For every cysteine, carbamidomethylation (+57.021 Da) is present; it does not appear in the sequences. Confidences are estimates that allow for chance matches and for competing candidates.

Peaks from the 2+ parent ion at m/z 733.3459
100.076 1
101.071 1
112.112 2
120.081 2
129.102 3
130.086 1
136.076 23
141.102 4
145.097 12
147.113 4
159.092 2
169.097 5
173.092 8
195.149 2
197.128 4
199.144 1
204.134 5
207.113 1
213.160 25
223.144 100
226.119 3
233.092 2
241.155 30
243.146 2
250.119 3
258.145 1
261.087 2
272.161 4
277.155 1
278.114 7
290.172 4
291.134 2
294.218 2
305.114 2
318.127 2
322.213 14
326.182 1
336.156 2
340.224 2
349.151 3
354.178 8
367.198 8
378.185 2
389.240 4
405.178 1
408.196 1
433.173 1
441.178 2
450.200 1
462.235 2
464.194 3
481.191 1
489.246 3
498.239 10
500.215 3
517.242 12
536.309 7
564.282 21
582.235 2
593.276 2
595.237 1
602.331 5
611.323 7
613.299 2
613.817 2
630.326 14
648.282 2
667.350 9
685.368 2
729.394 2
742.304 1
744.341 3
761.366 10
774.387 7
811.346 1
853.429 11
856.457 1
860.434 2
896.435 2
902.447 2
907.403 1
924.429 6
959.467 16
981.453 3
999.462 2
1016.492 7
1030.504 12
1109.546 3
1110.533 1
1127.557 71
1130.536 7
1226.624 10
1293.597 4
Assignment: TAYNYWMFVE[Methyl]K (confidence 90%)
Mods: methylation on E10 | Molecular formula: C71H96N14O18S | Monoisotopic mass: 1464.6748 Da | Mass error: +1.7 ppm | Share of listed intensity explained: 19% | Order taken from the database: T1-A2
Explained peaks: 147.11 is y1, 290.17 is y2, 389.24 is y3, 536.31 is y4, 667.35 is y5, 853.43 is y6, 1016.49 is y7, 1130.54 is y8, 1293.60 is y9, 173.09 is b2, 336.16 is b3, 450.20 is b4, 129.10 is y1-18, 130.09 is y1-17, 272.16 is y2-18, 999.46 is y7-17, 433.17 is b4-17, 145.10 is a2, 120.08 is immonium F, 136.08 is immonium Y, 159.09 is immonium W

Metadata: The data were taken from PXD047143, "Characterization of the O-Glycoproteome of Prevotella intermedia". Organism of origin: Prevotella intermedia ATCC 25611 = DSM 20706. Conditions of this sample: strain: ATCC 25611. Proteins were proteolysed with trypsin. Instrument | Orbitrap Fusion Lumos.